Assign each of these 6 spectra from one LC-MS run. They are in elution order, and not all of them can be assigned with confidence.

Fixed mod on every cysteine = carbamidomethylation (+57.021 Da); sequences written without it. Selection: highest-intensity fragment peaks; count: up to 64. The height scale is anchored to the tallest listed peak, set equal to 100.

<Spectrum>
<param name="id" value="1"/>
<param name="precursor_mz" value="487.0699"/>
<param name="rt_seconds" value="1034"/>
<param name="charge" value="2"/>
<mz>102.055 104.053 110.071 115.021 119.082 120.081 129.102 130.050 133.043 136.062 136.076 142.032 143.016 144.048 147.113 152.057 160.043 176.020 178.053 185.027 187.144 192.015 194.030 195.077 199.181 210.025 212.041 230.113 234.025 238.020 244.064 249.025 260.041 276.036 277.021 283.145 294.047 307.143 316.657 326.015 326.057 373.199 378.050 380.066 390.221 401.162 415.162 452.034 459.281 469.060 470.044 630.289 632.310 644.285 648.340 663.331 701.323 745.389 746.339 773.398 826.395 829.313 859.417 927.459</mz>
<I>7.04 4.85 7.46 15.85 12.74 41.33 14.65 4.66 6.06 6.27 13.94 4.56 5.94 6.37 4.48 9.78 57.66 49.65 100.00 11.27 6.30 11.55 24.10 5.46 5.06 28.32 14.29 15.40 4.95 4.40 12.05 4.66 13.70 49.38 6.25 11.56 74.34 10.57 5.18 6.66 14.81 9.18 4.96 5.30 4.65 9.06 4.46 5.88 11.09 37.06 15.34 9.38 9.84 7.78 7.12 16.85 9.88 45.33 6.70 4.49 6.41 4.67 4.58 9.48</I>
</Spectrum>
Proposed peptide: unknown
Measured neutral mass: 972.125 Da

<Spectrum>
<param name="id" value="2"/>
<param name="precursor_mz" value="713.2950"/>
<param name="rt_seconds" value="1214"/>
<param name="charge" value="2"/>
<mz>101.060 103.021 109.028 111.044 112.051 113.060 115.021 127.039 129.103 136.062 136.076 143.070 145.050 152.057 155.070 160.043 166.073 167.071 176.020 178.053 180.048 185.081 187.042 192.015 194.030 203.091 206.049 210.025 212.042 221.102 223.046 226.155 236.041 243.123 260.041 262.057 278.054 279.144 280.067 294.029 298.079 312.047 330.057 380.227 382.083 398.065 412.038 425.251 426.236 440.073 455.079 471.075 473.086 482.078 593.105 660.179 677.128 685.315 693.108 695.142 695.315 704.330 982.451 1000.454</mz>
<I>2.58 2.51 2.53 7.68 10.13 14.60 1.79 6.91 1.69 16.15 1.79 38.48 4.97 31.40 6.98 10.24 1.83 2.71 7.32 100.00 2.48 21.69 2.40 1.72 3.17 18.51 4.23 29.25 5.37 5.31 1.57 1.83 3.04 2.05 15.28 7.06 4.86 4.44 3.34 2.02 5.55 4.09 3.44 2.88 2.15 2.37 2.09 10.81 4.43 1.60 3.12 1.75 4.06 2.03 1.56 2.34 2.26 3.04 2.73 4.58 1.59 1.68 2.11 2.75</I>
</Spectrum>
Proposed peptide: none found
Measured neutral mass: 1424.575 Da

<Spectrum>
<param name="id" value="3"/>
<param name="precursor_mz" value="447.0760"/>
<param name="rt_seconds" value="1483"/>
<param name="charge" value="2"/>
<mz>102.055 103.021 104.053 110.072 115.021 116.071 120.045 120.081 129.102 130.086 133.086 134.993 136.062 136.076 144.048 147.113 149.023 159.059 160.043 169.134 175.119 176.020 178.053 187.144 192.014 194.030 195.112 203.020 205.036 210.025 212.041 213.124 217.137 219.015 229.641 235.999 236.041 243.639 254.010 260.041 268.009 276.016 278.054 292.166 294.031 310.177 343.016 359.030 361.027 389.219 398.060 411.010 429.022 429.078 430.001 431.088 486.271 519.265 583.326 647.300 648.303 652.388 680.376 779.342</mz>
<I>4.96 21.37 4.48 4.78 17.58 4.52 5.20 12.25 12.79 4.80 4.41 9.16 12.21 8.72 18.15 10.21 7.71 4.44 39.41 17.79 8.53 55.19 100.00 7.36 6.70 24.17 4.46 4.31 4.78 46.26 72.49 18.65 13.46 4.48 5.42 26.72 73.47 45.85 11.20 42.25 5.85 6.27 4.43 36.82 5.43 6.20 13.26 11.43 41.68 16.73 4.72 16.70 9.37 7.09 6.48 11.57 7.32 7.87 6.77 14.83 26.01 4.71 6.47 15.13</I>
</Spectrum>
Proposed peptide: no confident match
Measured neutral mass: 892.137 Da

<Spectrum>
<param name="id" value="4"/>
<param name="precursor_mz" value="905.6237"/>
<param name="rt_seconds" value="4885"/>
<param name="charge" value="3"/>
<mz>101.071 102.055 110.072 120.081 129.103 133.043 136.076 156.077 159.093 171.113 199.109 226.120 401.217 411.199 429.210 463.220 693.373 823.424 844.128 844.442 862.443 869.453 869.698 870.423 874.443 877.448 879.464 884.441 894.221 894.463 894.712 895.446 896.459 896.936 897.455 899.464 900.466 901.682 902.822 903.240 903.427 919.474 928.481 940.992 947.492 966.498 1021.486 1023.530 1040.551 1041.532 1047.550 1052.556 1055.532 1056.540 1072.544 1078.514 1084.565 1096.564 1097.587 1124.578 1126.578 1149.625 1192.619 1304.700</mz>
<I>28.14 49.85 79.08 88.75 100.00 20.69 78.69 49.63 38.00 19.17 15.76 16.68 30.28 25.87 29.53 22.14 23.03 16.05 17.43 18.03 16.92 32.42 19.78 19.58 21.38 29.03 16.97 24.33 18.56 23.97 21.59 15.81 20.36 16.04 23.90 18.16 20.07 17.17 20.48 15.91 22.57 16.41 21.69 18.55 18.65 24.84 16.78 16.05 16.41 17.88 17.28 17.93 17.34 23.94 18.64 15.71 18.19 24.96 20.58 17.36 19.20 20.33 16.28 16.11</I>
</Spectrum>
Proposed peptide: no reliable match
Measured neutral mass: 2713.849 Da

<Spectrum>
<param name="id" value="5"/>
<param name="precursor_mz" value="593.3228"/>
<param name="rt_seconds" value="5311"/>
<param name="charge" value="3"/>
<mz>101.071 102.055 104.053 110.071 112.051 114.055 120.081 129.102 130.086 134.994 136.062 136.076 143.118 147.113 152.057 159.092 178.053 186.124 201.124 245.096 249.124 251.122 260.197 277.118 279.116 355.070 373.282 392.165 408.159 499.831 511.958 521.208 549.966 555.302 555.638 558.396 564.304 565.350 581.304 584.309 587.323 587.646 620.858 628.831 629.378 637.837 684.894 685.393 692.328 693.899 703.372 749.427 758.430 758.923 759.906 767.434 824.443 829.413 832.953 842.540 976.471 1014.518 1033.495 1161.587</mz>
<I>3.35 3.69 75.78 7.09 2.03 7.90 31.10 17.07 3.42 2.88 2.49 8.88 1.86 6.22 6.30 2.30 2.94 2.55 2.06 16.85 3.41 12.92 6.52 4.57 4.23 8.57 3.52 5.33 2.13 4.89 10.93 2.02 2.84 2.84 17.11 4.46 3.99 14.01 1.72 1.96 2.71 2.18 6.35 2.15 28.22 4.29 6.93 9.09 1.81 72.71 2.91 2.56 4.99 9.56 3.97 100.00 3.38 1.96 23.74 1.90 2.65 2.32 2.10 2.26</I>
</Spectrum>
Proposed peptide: [Acetyl]-AMFEQMRANVGKLLK (prob. 0.99)
Modified residues: acetylation on the N-terminus | Calculated monoisotopic mass: 1776.9379 Da | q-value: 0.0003 | Species: Homo sapiens | Measured neutral mass: 1776.947 Da
Fragment assignments:
147.113  y1
260.197  y2
373.282  y3
558.396  y5
842.540  y8
499.831  y9 2+
565.350  y10 2+
629.378  y11 2+
693.899  y12 2+
767.434  y13 2+
511.958  y13 3+
832.953  y14 2+
555.638  y14 3+
114.055  b1
245.096  b2
392.165  b3
521.208  b4
129.102  y1-H2O
130.086  y1-NH3
684.894  y12-H2O 2+
685.393  y12-NH3 2+
758.430  y13-H2O 2+
758.923  y13-NH3 2+
824.443  y14-NH3 2+
587.323  p-H2O 3+
587.646  p-NH3 3+
186.124  int(GK)
249.124  int(FE-CO)
251.122  int(MF-CO)
277.118  int(FE)
279.116  int(MF)
408.159  int(MFE)
101.071  Q immonium
102.055  E immonium
104.053  M immonium
120.081  F immonium

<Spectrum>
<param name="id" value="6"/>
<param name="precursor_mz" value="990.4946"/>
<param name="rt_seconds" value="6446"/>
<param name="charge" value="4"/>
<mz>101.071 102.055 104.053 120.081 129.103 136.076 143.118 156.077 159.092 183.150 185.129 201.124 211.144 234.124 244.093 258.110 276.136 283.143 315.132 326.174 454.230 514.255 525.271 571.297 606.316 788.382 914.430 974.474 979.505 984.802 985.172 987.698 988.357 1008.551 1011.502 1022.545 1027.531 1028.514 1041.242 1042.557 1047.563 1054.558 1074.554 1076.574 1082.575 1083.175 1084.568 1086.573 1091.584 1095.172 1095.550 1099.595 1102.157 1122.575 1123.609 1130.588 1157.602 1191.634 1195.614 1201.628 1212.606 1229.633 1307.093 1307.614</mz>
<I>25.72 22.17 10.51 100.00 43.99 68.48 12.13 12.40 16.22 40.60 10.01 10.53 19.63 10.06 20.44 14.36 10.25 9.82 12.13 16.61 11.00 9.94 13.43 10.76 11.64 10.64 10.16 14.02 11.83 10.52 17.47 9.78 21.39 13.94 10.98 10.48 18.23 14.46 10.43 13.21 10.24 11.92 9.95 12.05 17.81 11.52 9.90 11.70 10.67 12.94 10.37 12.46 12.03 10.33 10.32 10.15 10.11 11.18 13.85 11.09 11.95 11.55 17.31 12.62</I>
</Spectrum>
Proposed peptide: no reliable match
Measured neutral mass: 3957.949 Da

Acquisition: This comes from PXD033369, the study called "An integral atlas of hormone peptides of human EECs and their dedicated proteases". The sample material stems from Homo sapiens. Human ileum-derived organoids with doxycycline-inducible NEUROG3 were differentiated into enteroendocrine cells to study prohormone processing. CRISPR-Cas9 knockouts of hormone-processing proteases (PCSK1, PCSK2, PCSK1/PCSK2, CPE, CPB1 and others) were compared with parental and wild-type sibling clones by peptidomics of intracellular lysates and stimulated secretomes, in technical triplicates. Digest: trypsin. Instrument used: Orbitrap Exploris 480.